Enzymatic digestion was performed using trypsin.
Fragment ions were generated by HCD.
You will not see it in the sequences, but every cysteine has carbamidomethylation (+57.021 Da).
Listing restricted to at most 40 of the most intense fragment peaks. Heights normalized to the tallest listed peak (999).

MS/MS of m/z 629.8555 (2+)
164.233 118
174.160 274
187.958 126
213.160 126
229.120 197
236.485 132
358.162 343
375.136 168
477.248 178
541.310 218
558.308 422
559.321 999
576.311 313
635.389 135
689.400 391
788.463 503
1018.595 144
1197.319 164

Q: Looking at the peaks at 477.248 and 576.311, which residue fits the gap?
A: gap=99.063; residue=valine (V); residue mass=99.068

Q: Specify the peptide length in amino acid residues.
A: It contains 12 residues.

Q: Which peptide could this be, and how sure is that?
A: IDEIVLVGGSTR
Match confidence: near certain

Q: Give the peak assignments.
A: internal IV at 213.16, b2 at 229.12, b3 at 358.16, y5 at 477.25, y6-H2O at 558.31, y6 at 576.31, y7 at 689.40, y8 at 788.46

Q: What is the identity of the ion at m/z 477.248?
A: m/z 477.248, ion y5, the last 5 residues (GGSTR), charge 1+.